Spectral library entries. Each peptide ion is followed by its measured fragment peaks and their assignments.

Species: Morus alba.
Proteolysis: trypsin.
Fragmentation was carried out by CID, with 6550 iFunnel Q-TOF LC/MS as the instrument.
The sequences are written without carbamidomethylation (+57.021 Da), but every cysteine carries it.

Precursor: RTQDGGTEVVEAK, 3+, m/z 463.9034
845.376[114] [b8]
827.352[97] [b8-H2O]
716.329[155] [b7]
699.446[66]
674.363[67] [y6]
618.343[56]
615.279[99] [b6]
545.330[131] [y5]
538.244[54]
524.239[70]
501.245[70] [b4]
474.292[73]
457.904[926] [precursor-H2O³⁺]
452.554[75]
452.236[121]
451.894[158]
448.597[81]
447.042[121]
446.259[251] [y4]
446.063[600]
445.058[69]
443.222[69]
441.254[61]
428.051[123]
414.724[58]
407.709[62] [y8-H2O²⁺]
406.169[61]
399.223[63] [VVEA internal]
386.211[77] [b3]
364.172[114]
359.172[56]
349.666[51] [b7-H2O²⁺]
335.666[59]
332.649[67]
308.142[51] [b6²⁺]
299.633[89] [b6-NH3²⁺]
279.634[118] [b5²⁺]
265.635[77]
262.614[51]
253.038[887]
252.035[671]
251.621[61]
218.148[274] [y2]
213.045[263]
212.040[210]
205.135[56]
194.028[195]
178.007[55]
176.017[343]
170.093[92]
161.044[138]
160.042[183]
143.015[94]
142.029[70]
141.063[110]
116.021[61]
115.021[89]
102.054[183] [E immonium]
101.070[86] [Q immonium]
92.016[999]
86.008[83]
85.010[304]
84.045[70] [E-H2O immonium]
72.079[258] [V immonium]
Posterior probability: 0.99